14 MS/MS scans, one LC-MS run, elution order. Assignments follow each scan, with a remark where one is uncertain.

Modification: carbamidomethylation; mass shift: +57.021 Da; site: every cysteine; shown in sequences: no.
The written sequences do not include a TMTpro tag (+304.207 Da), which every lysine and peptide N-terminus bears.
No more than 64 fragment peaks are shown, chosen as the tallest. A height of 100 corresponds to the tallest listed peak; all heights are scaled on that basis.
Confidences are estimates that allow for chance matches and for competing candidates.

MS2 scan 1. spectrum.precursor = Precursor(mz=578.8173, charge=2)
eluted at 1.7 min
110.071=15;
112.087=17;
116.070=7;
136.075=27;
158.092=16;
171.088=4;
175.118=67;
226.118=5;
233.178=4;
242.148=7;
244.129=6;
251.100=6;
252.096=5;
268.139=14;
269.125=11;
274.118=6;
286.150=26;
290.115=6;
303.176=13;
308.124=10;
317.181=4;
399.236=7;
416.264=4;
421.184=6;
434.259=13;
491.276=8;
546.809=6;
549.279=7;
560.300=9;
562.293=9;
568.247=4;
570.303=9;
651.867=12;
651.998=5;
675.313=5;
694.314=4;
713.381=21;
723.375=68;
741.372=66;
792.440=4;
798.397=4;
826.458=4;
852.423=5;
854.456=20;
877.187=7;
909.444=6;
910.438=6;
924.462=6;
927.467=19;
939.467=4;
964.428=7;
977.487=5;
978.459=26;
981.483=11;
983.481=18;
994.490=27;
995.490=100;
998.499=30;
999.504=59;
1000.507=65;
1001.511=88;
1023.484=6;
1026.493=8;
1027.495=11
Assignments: 175.118: y1, 303.176: y2, 416.264: y3, 723.375: y6, 434.259: b1, 491.276: b2, 741.372: b4, 854.456: b5, 158.092: y1-NH3, 286.150: y2-NH3, 399.236: y3-NH3, 562.293: y4-NH3, 560.300: b3-H2O, 713.381: a4, 826.458: a5, 570.303: parent-NH3(2+), 290.115: int(GSY-H2O), 308.124: int(GSY), 112.087: imm(R-NH3), 136.075: imm(Y)
Sequence: EGSYIQR
ID confidence: weak

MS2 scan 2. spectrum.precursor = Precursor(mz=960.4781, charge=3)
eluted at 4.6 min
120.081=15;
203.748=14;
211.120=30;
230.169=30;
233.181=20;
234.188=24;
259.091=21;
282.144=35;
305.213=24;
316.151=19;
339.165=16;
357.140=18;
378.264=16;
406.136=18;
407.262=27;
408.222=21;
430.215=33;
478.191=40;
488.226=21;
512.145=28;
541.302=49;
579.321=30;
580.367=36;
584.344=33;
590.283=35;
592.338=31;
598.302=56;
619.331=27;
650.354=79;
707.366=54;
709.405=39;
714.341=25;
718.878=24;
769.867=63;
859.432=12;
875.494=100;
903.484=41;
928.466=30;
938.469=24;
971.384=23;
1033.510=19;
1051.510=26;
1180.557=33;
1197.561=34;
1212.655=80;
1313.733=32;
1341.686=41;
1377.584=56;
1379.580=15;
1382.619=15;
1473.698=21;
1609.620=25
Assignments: 580.367: y2, 709.405: y3, 938.469: y6, 769.867: y12(2+), 1212.655: b5, 1341.686: b6, 120.081: imm(F), 305.213: cleaved tag
Sequence: KNDMDEPPSGDFGGDEEK
ID confidence: moderate

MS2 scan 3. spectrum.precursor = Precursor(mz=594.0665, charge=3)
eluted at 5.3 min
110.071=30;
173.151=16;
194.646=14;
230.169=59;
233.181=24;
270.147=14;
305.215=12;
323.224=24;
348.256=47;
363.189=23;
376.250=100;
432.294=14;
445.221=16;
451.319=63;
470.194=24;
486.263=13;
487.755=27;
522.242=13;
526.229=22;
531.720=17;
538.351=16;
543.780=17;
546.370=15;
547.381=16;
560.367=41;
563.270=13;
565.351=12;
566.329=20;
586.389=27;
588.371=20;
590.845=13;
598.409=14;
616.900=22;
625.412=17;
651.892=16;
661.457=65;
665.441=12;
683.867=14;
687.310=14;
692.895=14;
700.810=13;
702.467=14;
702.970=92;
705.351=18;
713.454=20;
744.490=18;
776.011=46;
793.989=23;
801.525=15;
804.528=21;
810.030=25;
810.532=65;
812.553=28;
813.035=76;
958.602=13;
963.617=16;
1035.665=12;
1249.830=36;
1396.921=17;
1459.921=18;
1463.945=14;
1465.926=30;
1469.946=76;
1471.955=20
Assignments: 451.319: y1, 661.457: y3, 547.381: y4(2+), 702.970: y7(2+), 376.250: b1, 586.389: b3, 560.367: b5(2+), 665.441: b7(2+), 348.256: a1, 744.490: int(PLTK), 305.215: cleaved tag
Sequence: APLTKPLK
ID confidence: very strong
Calculated monoisotopic mass: 1779.1804 Da; Error: -1.5 ppm; Protein's organism: Homo sapiens

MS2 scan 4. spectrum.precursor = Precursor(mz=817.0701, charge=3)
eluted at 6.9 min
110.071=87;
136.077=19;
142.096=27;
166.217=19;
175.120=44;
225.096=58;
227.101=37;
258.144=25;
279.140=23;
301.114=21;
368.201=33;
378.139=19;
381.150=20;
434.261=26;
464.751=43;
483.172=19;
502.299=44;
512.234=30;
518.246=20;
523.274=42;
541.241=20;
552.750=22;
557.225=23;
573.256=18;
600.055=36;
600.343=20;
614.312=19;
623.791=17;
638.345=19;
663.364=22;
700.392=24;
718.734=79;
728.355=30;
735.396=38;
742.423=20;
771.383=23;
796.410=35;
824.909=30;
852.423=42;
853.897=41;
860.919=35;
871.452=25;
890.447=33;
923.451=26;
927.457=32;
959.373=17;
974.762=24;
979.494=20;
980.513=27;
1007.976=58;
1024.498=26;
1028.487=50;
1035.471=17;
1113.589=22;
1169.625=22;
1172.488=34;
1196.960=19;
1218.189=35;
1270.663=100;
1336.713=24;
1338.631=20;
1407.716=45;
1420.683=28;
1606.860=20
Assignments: 175.120: y1, 502.299: y4, 1270.663: y11, 1407.716: y12, 434.261: b1, 728.355: b3, 927.457: b5, 614.312: y5-NH3, 852.423: y15-H2O(2+), 735.396: b4-CH4SO, 381.150: int(QDH), 110.071: imm(H)
Sequence: EM[Oxidation]FAQDHPEVNSLEEVVR
ID confidence: strong
Calculated monoisotopic mass: 2448.1916 Da; Error: -1.3 ppm; Protein's organism: Homo sapiens

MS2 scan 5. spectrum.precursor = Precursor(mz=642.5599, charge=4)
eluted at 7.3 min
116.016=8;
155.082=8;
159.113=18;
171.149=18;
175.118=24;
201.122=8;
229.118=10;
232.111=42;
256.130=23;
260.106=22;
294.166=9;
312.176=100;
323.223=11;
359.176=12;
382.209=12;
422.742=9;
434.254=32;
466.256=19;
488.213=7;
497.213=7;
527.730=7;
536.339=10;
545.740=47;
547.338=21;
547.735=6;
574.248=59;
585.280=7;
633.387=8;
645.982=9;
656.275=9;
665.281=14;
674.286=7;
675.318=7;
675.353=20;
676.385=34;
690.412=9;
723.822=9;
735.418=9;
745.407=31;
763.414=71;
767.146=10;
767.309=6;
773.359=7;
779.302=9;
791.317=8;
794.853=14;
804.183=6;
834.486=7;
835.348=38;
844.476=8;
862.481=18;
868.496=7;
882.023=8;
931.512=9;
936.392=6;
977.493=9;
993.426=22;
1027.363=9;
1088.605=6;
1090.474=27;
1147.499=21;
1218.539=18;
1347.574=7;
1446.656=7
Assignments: 175.118: y1, 312.176: y2, 675.318: y5, 835.348: y6, 936.392: y7, 993.426: y8, 497.213: y8(2+), 1090.474: y9, 545.740: y9(2+), 1147.499: y10, 574.248: y10(2+), 1218.539: y11, 1347.574: y12, 674.286: y12(2+), 1446.656: y13, 723.822: y13(2+), 773.359: y14(2+), 434.254: b1, 547.338: b2, 676.385: b3, 763.414: b4, 862.481: b5, 294.166: y2-H2O, 488.213: y8-H2O(2+), 665.281: y12-H2O(2+), 745.407: b4-H2O, 844.476: b5-H2O, 735.418: a4, 834.486: a5, 155.082: int(GP), 201.122: int(VE-CO), 229.118: int(VE), 232.111: int(VC-CO), 256.130: int(PGT), 260.106: int(VC), 359.176: int(VCV)
Sequence: ELESVCVVEAGPGTCTFDHR
ID confidence: very strong
Calculated monoisotopic mass: 2566.2117 Da; Error: -0.5 ppm; Protein's organism: Homo sapiens

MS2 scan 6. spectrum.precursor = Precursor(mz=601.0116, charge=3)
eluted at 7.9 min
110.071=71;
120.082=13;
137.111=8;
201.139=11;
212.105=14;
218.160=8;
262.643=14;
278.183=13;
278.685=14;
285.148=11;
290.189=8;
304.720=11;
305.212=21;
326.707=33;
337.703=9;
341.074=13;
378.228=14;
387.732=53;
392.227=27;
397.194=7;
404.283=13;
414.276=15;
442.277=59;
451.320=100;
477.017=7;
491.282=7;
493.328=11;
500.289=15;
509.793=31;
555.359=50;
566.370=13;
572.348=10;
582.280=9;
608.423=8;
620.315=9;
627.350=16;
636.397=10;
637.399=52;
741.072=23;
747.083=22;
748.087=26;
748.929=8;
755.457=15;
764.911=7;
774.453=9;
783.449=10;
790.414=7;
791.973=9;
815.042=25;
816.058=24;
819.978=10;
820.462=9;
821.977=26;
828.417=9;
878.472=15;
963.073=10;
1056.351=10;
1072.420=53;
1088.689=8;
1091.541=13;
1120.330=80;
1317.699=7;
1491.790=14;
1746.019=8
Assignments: 451.320: y1, 637.399: y2, 774.453: y3, 387.732: y3(2+), 509.793: y5(2+), 442.277: b1, 555.359: b2, 278.183: b2(2+), 326.707: b3(2+), 783.449: b4, 392.227: b4(2+), 414.276: a1, 755.457: a4, 110.071: imm(H), 120.082: imm(F), 305.212: cleaved tag
Sequence: HLPMPFHWK
ID confidence: very strong
Calculated monoisotopic mass: 1800.0154 Da; Error: -1.4 ppm; Protein's organism: Homo sapiens

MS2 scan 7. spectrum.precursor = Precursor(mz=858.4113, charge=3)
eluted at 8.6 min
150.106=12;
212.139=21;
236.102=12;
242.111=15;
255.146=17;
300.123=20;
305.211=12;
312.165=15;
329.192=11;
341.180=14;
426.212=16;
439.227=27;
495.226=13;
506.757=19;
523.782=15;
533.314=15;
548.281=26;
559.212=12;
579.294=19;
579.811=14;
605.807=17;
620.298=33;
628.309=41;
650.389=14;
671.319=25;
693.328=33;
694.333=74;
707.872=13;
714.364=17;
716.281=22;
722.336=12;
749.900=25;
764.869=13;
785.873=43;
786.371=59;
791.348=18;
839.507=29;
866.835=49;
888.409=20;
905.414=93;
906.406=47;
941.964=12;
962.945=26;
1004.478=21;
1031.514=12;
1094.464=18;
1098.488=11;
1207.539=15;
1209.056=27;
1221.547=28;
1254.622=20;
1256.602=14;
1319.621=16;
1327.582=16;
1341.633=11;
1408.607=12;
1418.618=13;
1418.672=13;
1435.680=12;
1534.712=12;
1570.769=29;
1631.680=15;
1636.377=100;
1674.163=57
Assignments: 329.192: y3, 693.328: y6, 905.414: y8, 1004.478: y9, 1319.621: y12, 906.406: y16(2+), 439.227: b4(2+), 1341.633: b8, 671.319: b8(2+), 255.146: y2-NH3, 312.165: y3-NH3, 426.212: y4-NH3, 305.211: cleaved tag
Sequence: DRWDYVDSIDVPDSYNGPR
ID confidence: strong
Calculated monoisotopic mass: 2572.2155 Da; Error: -1.3 ppm; Protein's organism: Homo sapiens

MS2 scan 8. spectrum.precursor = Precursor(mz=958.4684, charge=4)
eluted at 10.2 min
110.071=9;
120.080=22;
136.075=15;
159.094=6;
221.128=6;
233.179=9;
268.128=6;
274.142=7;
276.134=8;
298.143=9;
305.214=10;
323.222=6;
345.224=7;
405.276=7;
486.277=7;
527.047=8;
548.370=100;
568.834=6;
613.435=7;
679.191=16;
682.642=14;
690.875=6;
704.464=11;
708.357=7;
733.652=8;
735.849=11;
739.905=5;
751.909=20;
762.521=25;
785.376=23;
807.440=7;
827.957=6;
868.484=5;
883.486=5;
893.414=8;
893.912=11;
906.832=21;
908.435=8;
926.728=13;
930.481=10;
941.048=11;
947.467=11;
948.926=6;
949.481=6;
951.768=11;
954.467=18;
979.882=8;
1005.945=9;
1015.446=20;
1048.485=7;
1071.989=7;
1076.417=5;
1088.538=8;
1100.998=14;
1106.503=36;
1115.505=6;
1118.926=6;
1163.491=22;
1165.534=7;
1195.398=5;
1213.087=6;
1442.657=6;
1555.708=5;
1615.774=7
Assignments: 548.370: y2, 704.464: y4, 1163.491: b7, 735.849: b10(2+), 785.376: b11(2+), 893.414: b13(2+), 1015.446: b15(2+), 1071.989: b16(2+), 1115.505: b17(2+), 1442.657: b23(2+), 948.926: b14-H2O(2+), 1106.503: b17-H2O(2+), 276.134: int(FQ), 110.071: imm(H), 120.080: imm(F), 136.075: imm(Y), 305.214: cleaved tag, 893.912: b13(2+)+i
Sequence: ESETCDHPPIVSEEDISVGYSTFQDGVPK
ID confidence: strong
Calculated monoisotopic mass: 3829.8490 Da; Error: -1.2 ppm; Protein's organism: Homo sapiens

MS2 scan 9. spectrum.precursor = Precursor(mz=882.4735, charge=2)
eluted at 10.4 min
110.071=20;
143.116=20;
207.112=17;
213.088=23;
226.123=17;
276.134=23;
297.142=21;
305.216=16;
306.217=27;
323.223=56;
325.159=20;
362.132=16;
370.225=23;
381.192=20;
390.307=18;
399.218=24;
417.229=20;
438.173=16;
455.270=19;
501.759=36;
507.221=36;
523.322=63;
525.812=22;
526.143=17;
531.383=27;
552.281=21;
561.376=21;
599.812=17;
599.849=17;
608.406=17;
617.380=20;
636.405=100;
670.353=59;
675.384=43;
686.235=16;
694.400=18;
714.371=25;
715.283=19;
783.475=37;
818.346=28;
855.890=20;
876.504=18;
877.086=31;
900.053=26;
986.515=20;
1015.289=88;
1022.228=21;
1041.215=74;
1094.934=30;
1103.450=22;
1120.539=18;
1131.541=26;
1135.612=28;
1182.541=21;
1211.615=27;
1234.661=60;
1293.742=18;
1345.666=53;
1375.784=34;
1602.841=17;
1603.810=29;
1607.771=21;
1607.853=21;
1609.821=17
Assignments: no ion series assigned
Sequence: no reliable match

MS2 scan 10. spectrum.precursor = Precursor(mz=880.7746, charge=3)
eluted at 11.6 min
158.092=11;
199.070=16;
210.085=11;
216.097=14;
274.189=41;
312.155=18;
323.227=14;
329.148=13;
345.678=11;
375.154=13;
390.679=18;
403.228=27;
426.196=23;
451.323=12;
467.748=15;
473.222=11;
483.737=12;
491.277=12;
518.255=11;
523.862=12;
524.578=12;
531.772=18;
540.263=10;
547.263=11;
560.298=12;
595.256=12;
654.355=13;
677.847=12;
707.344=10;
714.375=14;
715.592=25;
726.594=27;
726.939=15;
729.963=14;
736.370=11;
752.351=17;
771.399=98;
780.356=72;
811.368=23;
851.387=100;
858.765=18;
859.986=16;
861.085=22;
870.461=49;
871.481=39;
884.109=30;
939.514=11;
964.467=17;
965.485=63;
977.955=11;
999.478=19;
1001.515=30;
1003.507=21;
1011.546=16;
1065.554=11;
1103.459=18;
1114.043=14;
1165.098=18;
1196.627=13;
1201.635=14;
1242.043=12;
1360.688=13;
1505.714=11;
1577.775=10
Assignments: no ion series assigned
Sequence: unidentified
A peptide near this m/z would explain some peaks: EGCEAIVDTGTSLMVGPVDEVR, charge 3, m/z 880.10; its peaks: 274.189: y2, 403.228: y3, 491.277: b2, 518.255: y4, 714.375: y6, 771.399: y7, 780.356: b4, 851.387: b5, 964.467: b6, 1001.515: y9

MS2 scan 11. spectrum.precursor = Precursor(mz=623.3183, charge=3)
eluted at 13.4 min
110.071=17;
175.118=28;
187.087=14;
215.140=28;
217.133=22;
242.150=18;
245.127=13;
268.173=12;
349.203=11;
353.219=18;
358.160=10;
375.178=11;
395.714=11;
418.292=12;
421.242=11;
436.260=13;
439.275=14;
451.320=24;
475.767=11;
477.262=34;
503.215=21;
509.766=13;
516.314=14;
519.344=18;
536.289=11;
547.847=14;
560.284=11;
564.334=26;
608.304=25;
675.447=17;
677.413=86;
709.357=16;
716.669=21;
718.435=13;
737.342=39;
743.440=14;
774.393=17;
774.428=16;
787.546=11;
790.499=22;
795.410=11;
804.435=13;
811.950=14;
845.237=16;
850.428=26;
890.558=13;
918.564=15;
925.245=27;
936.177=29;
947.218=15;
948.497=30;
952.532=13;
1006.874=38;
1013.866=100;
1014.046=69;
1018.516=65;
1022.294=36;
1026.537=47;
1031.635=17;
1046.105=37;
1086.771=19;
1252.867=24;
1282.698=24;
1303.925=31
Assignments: 175.118: y1, 516.314: y4, 774.393: y6, 1018.516: y8, 509.766: y8(2+), 477.262: b2, 608.304: b3, 737.342: b4, 850.428: b5
Sequence: GDMEIPFEEVLER
ID confidence: very strong
Calculated monoisotopic mass: 1866.9358 Da; Error: -1.5 ppm; Protein's organism: Homo sapiens

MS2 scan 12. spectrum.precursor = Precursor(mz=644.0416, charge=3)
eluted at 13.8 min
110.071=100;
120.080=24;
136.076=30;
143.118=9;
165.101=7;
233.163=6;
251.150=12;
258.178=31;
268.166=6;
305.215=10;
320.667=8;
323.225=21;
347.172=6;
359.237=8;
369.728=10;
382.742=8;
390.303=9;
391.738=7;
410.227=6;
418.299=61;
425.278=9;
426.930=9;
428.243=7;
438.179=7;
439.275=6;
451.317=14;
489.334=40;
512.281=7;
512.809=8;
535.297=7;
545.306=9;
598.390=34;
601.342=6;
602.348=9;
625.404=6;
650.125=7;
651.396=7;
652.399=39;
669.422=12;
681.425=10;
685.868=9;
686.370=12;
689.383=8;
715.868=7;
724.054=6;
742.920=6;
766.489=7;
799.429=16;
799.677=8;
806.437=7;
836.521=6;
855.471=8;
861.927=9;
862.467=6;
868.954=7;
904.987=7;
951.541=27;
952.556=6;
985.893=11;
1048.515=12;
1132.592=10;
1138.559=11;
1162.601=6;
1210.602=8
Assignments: 451.317: y1, 598.390: y2, 669.422: y3, 418.299: b1, 652.399: y3-NH3, 855.471: b5-H2O, 390.303: a1, 347.172: int(FQA), 120.080: imm(F), 305.215: cleaved tag
Sequence: LPPCTIFQAFK
ID confidence: moderate

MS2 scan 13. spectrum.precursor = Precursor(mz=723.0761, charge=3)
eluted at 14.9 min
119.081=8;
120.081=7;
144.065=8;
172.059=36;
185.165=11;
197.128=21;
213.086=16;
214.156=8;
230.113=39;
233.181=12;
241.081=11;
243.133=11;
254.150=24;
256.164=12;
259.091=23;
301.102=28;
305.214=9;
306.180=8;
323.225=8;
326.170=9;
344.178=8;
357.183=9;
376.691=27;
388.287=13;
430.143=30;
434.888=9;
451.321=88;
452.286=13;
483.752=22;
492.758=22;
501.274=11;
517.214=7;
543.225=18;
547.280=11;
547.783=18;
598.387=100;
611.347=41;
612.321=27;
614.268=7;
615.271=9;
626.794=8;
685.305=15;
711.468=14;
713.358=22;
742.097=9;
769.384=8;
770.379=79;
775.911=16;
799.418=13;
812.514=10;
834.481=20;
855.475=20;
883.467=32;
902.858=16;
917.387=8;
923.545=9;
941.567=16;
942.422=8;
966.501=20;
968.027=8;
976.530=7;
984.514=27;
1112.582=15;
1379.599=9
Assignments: no ion series assigned
Sequence: unidentified

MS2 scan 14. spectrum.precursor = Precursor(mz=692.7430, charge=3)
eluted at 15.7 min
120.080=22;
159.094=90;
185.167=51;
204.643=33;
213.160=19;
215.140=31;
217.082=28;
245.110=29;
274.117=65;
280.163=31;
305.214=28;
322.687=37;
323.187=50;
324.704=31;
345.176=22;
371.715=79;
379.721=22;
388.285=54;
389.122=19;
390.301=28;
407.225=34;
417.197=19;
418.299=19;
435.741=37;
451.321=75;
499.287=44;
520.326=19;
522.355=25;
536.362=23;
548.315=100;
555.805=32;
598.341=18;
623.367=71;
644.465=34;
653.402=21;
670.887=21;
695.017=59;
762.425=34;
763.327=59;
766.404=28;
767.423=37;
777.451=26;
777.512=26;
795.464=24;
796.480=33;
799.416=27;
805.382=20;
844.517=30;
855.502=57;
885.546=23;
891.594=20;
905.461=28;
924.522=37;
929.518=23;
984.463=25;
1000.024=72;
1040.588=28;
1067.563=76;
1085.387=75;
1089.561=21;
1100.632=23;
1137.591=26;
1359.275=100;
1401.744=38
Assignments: 451.321: y1, 623.367: y3, 548.315: b2, 855.502: b5, 924.522: b6-H2O, 520.326: a2, 159.094: imm(W), 305.214: cleaved tag
Sequence: GWPPLSWLVIDGK
ID confidence: strong
Calculated monoisotopic mass: 2075.2065 Da; Error: +0.3 ppm; Protein's organism: Homo sapiens

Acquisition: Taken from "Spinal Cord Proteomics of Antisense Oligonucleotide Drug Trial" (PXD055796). The sample derives from Homo sapiens. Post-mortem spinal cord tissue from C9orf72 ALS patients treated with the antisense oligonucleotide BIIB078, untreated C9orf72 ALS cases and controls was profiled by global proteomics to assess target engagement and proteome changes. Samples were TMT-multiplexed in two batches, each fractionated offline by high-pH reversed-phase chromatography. Recorded for this sample: run type: fraction series; material: spinal cord tissue; extract: high-pH reversed-phase peptide fraction; fraction: 49. Protein cleavage by trypsin. Instrument: Orbitrap Astral, HCD.